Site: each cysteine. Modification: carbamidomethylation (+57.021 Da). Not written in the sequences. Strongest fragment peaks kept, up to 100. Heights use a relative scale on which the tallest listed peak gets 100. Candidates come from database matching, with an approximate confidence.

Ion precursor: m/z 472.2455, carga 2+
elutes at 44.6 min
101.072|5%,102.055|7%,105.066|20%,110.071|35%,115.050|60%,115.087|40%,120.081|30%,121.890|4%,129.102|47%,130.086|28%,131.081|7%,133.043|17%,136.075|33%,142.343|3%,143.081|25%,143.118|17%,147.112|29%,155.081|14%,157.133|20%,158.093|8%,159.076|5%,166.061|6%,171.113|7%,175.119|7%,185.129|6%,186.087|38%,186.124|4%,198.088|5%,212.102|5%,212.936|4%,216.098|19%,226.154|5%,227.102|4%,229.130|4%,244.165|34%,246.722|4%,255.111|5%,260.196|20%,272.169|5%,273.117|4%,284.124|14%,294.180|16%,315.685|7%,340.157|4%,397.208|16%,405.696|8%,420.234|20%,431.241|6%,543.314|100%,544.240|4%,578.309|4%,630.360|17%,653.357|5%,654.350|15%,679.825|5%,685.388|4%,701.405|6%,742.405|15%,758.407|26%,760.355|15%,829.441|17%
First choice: [Carbamyl]-AASQPGELK
Probability correct: 85%
PTMs: carbamylation on the N-terminus
Chemical formula: C39H66N12O15
Precursor mass error: -0.6 ppm
Intensity explained: 46%
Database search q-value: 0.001
Observed mass: 942.476 Da
Order not fixed by the main ion series: P5-E7
Peak annotations: 543.31 is y5 | 115.05 is b1 | 129.10 is y1-H2O | 186.09 is b2 | 147.11 is y1 | 130.09 is y1-NH3 | 758.41 is y7 | 260.20 is y2 | 829.44 is y8 | 397.21 is PGEL internal | 654.35 is y6-NH3 | 284.12 is PGE internal | 158.09 is a2 | 102.06 is imm. E | 653.36 is y6-H2O | 101.07 is imm. Q | 255.11 is b3-H2O | 273.12 is b3

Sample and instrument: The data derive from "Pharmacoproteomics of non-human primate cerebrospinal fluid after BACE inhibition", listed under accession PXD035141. The sample comes from Macaca mulatta. Experimental condition: material: cerebrospinal fluid. Proteins were proteolysed with trypsin. MS/MS on Q Exactive, fragmentation by HCD.